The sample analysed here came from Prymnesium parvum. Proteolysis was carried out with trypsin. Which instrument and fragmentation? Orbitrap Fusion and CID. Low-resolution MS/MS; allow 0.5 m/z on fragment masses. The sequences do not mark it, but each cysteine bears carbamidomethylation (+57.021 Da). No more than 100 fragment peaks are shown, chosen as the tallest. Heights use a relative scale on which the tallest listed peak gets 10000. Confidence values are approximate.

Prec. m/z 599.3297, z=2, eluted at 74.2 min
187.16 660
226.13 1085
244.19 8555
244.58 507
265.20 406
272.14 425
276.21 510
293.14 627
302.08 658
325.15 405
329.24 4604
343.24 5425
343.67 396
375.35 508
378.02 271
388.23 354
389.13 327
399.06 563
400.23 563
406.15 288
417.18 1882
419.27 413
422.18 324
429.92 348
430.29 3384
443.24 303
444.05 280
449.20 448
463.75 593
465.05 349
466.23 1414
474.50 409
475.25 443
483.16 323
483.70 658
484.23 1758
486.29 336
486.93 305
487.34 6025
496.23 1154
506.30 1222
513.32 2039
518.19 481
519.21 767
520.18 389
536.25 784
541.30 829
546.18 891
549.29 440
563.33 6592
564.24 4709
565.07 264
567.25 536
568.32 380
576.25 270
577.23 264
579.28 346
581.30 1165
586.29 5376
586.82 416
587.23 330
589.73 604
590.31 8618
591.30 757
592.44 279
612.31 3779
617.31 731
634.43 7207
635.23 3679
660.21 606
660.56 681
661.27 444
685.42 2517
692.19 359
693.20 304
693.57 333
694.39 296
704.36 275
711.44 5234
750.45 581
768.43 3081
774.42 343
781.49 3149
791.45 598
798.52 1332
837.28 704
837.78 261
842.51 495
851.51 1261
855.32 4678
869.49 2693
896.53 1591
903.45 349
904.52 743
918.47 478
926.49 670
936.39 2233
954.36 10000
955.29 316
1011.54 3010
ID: N[+0.9840]GVQLVVGTPGR (0.98)
Formula: C51H88N16O17
Calculated mass: 1196.6513 Da
Precursor error: -5.4 ppm
Intensity explained: 44%
Bonds covered: 7 of 11
Protein: RNA helicase (AB1Y20_002675, A0AB34JBV0)
Species: Prymnesium parvum
Neutral mass: 1196.645 Da
Order not shown by the fragments: N1-V3, P10-R12
Peak labels: 329.24 y3+ +PGR, 430.29 y4+ +T, 487.34 y5+ +G, 586.29 y6+ +V, 685.42 y7+ +V, 343.24 y7++, 798.52 y8+ +L, 926.49 y9+ +Q, 272.14 b3+ +N[+0.9840]GV, 400.23 b4+ +Q, 513.32 b5+ +L, 612.31 b6+ +V, 711.44 b7+ +V, 768.43 b8+ +G, 869.49 b9+ +T, 496.23 b5-NH3+, 750.45 b8-H2O+, 851.51 b9-H2O+, 244.19 a3+, 590.31 p-H2O++